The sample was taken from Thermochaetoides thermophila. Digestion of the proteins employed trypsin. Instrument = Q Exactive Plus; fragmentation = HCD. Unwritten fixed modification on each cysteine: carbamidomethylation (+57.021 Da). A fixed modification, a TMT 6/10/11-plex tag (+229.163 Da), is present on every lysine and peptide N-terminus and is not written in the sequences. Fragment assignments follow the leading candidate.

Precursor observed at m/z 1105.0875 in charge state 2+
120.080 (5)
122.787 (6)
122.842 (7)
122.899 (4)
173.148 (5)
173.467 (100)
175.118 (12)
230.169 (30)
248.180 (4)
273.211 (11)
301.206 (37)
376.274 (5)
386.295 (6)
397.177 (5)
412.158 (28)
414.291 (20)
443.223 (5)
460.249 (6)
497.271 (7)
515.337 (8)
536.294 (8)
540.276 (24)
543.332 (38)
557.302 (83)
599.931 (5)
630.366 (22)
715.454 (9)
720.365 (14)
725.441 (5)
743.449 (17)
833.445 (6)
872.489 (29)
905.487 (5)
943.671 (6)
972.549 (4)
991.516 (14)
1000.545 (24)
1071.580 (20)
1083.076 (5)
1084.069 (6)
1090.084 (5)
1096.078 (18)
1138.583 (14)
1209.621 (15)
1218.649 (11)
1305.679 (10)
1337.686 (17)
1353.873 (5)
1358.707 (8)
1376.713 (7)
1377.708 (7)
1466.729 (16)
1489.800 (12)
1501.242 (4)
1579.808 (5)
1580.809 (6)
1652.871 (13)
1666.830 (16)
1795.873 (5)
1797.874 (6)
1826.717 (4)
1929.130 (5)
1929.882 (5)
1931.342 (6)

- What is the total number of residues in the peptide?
  18 residues long.

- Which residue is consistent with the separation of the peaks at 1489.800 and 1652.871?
  The difference is 163.071, which corresponds to tyrosine (Y), residue mass 163.063.

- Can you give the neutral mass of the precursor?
  2208.160 Da, which is the difference m/z − 1.00728 multiplied by 2.

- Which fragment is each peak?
  175.118 -> y1 +R, 460.249 -> y4 +PST, 557.302 -> y5 +P, 720.365 -> y6 +Y, 833.445 -> y7 +L, 991.516 -> y9 +SA, 1138.583 -> y10 +F, 1209.621 -> y11 +A, 1337.686 -> y12 +Q, 1466.729 -> y13 +E, 1579.808 -> y14 +L, 1666.830 -> y15 +S, 1795.873 -> y16 +E, 301.206 -> b1 +A, 414.291 -> b2 +L, 543.332 -> b3 +E, 630.366 -> b4 +S, 743.449 -> b5 +L, 872.489 -> b6 +E, 1000.545 -> b7 +Q, 1071.580 -> b8 +A, 1218.649 -> b9 +F, 1305.679 -> b10 +S, 1376.713 -> b11 +A, 1489.800 -> b12 +L, 1652.871 -> b13 +Y, 443.223 -> y4-NH3, 540.276 -> y5-NH3, 725.441 -> b5-H2O, 1358.707 -> b11-H2O, 273.211 -> a1, 386.295 -> a2, 515.337 -> a3, 715.454 -> a5, 972.549 -> a7, 1096.078 -> precursor-H2O++, 120.080 -> imm(F), 230.169 -> whole tag, 1377.708 -> b11 M+1, 1580.809 -> y14 M+1

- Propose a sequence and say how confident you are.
  ALESLEQAFSALYPPSTR
Reliability: firm

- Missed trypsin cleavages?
  The peptide contains none.